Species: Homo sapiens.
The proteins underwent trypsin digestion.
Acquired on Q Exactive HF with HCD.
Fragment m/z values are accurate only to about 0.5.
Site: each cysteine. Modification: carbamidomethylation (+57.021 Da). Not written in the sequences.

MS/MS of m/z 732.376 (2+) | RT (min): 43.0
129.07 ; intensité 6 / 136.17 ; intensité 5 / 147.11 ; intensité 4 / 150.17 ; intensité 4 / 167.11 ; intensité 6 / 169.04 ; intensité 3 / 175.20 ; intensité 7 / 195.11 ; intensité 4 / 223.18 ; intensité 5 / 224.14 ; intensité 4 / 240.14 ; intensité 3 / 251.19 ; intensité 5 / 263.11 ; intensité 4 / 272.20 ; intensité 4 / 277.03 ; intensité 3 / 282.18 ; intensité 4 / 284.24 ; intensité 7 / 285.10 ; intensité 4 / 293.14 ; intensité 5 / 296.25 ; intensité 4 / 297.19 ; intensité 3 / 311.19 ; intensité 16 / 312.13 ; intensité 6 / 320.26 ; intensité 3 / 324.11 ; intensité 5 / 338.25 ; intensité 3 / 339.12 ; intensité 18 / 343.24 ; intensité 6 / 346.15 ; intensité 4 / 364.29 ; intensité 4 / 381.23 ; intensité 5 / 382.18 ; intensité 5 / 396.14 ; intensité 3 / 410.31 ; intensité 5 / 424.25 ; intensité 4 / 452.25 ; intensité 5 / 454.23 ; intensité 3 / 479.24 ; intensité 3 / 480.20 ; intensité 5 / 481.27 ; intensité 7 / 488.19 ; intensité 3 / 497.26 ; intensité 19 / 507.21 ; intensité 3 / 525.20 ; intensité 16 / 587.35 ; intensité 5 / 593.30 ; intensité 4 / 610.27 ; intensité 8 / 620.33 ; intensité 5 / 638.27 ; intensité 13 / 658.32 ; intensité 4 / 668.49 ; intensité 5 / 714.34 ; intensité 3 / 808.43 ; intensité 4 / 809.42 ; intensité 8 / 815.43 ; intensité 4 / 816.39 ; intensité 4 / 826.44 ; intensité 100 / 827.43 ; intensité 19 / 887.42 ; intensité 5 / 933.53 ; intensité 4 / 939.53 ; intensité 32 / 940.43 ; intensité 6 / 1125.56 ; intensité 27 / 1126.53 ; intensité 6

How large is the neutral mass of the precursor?
Result 1462.737 Da; calc: (m/z − 1.00728) × 2.

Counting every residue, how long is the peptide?
It contains 15 residues.

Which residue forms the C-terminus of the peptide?
Arginine, written R.

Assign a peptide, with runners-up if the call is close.
GSGHWLPAAGLAGNR
Probability correct: 99%

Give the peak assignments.
175.20 (y1); 346.15 (y3); 587.35 (y6); 658.32 (y7); 826.44 (y9); 939.53 (y10); 1125.56 (y11); 339.12 (b4); 525.20 (b5); 638.27 (b6); 272.20 (y2-NH3); 808.43 (y9-H2O); 809.42 (y9-NH3); 507.21 (b5-H2O); 620.33 (b6-H2O); 311.19 (a4); 497.26 (a5); 610.27 (a6); 827.43 (y9 isotope); 940.43 (y10 isotope); 1126.53 (y11 isotope)